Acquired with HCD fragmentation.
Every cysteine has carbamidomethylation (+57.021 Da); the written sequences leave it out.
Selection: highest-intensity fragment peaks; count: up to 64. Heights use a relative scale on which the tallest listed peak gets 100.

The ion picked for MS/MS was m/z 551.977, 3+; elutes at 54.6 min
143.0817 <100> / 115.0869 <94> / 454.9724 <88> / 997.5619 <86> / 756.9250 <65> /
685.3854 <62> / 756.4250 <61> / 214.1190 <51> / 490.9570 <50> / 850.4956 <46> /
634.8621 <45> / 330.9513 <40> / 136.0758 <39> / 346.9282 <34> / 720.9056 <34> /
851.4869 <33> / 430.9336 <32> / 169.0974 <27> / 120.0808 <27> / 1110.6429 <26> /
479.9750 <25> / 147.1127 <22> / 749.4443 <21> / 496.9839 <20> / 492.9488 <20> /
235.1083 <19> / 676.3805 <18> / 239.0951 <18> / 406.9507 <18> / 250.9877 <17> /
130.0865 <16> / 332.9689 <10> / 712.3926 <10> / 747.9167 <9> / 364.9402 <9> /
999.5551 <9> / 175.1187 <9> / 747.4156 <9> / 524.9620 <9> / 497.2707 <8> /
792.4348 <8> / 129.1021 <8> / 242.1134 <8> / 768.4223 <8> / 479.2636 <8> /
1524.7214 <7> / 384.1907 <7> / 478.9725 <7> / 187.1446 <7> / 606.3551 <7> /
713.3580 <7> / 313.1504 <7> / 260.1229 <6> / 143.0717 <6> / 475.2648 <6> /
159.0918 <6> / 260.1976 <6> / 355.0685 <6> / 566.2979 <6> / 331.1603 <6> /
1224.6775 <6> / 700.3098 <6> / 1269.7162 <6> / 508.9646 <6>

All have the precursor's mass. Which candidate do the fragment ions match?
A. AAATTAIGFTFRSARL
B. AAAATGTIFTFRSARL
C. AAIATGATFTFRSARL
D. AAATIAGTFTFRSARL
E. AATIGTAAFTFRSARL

Candidate B.

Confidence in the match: very high, 99%
Fragment assignments:
a2	115.0869
immonium F	120.0808
b2	143.0817
b3	214.1190
TGT-H2O internal	242.1134
TGT internal	260.1229
ATGT internal	331.1603
y10++	606.3551
y11++	634.8621
y12-H2O++	676.3805
y12++	685.3854
y13-NH3++	712.3926
y13++	720.9056
y14-H2O++	747.4156
y14-NH3++	747.9167
y6	749.4443
y14++	756.4250
y14++ 13C	756.9250
y7	850.4956
y8	997.5619
y9	1110.6429